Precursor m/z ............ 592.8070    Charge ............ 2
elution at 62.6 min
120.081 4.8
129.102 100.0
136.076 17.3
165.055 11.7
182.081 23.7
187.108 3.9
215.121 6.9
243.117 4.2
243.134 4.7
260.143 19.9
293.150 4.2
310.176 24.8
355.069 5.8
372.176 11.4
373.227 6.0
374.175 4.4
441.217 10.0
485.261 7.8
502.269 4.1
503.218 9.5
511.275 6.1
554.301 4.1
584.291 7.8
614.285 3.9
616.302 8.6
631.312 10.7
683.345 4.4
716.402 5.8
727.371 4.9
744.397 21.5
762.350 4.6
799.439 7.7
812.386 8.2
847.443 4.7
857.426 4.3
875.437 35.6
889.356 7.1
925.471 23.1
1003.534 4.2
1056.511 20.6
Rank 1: KMLEEIMKY
Probability: 0.99
Mods: none; Elemental formula: C53H89N11O15S2; Protein match: Fibrinogen gamma chain (FGG, P02679); Location: 114-122; Protein's organism: Homo sapiens; Stretches of unproven order: none
Assigned peaks:
120.081 4.8 <?>
129.102 100.0 <?>
136.076 17.3 <imm. Y>
165.055 11.7 <?>
182.081 23.7 <y1>
187.108 3.9 <?>
215.121 6.9 <?>
243.117 4.2 <b2-NH3>
243.134 4.7 <internal LE>
260.143 19.9 <b2>
293.150 4.2 <y2-NH3>
310.176 24.8 <y2>
355.069 5.8 <?>
372.176 11.4 <internal LEE>
373.227 6.0 <b3>
374.175 4.4 <internal MLE>
441.217 10.0 <y3>
485.261 7.8 <internal LEEI>
502.269 4.1 <b4>
503.218 9.5 <internal MLEE>
511.275 6.1 <?>
554.301 4.1 <y4>
584.291 7.8 <precursor-NH3^2>
614.285 3.9 <b5-NH3>
616.302 8.6 <?>
631.312 10.7 <b5>
683.345 4.4 <y5>
716.402 5.8 <a6>
727.371 4.9 <b6-NH3>
744.397 21.5 <b6>
762.350 4.6 <?>
799.439 7.7 <?>
812.386 8.2 <y6>
847.443 4.7 <a7>
857.426 4.3 <b7-H2O>
875.437 35.6 <b7>
889.356 7.1 <?>
925.471 23.1 <y7>
1003.534 4.2 <b8>
1056.511 20.6 <y8>

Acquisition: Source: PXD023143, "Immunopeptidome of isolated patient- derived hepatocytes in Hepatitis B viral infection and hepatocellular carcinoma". In terms of species, the sample is from Homo sapiens. The sample: extract: HLA-I bound peptides (immunoprecipitation). Enzyme: none (no digestion step). Instrument: Orbitrap Fusion Lumos (fragmentation by HCD).